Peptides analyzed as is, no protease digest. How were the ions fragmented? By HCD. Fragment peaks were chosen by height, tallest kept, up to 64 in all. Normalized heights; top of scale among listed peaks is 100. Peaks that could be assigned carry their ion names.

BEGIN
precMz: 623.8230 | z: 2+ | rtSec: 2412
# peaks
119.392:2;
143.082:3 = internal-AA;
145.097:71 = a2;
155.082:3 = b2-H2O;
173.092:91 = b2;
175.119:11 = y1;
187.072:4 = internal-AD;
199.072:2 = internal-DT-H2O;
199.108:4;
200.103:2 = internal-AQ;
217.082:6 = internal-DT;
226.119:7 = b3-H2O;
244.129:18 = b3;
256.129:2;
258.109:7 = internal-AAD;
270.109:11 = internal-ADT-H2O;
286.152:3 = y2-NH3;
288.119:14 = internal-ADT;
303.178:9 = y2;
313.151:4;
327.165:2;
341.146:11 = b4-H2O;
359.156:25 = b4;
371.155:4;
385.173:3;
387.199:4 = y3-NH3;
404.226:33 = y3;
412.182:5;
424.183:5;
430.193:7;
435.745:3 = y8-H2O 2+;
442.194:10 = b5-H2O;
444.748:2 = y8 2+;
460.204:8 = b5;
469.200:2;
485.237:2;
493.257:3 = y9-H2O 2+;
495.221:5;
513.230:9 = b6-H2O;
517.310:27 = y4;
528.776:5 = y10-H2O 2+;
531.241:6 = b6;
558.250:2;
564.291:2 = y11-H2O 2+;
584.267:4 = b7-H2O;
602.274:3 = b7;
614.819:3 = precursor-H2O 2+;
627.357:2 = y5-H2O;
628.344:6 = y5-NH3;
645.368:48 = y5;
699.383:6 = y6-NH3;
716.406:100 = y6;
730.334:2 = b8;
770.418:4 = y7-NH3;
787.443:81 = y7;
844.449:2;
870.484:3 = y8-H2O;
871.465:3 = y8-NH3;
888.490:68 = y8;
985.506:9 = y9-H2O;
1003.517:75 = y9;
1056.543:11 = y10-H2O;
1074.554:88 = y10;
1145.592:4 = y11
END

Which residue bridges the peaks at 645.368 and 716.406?
Gap: 71.038 | Match: alanine (A) | Residue mass: 71.037

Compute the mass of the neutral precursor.
1245.631 Da, calculated as (m/z − 1.00728) × 2.

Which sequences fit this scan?
TAADTAAQITQR
Match probability: 99%

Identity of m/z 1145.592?
The peak at m/z 1145.592 belongs to y11, i.e. the last 11 residues (AADTAAQITQR), charge 1+.

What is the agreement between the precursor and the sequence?
The calculated m/z is 623.8229, so the error is +0.1 ppm.

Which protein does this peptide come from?
HLA class I histocompatibility antigen, B alpha chain (HLA-B, P01889), residues 158 to 169 (shared; other genes: 1).

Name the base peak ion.
That peak, m/z 716.406, is y6: the last 6 residues (AQITQR), charge 1+.